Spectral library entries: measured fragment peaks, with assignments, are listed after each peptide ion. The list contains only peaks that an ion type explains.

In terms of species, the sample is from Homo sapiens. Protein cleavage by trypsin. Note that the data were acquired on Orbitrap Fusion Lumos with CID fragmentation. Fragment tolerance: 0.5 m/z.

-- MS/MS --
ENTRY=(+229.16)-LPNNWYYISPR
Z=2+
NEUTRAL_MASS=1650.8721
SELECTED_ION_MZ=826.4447
m/z (Th) | abundance | assignment
315.35 | 0.345 | a(1)
343.35 | 1.000 | b(1)
359.30 | 0.113 | y(3)
635.41 | 0.121 | y(5)
668.38 | 0.125 | b(4)
798.31 | 0.261 | y(6)
818.32 | 0.644 | precursor-NH3++
854.56 | 0.146 | b(5)
1180.64 | 0.104 | b(7)
1293.71 | 0.246 | b(8)
1309.84 | 0.963 | y(10)
Match confidence: almost certain

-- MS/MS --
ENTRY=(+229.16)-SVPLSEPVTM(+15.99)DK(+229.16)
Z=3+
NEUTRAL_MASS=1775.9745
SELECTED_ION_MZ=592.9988
m/z (Th) | abundance | assignment
370.27 | 0.285 | y(4)++
376.29 | 0.167 | y(1)
416.31 | 0.094 | b(2)
459.35 | 0.181 | y(6)-H2O++
468.36 | 1.000 | y(6)++
470.21 | 0.111 | b(7)++
491.37 | 0.267 | y(2)
519.92 | 0.119 | b(8)++
532.93 | 0.081 | y(7)++
570.35 | 0.181 | b(9)++
576.30 | 0.211 | y(8)++
587.02 | 0.172 | precursor-H2O+++
626.37 | 0.087 | b(4)
634.88 | 0.185 | b(10)-H2O++
638.40 | 0.174 | y(3)
701.51 | 0.074 | b(11)++
739.47 | 0.183 | y(4)
842.58 | 0.686 | b(6)
843.48 | 0.069 | b(6) isotope
935.58 | 0.086 | y(6)
1038.71 | 0.169 | b(8)
Match confidence: almost certain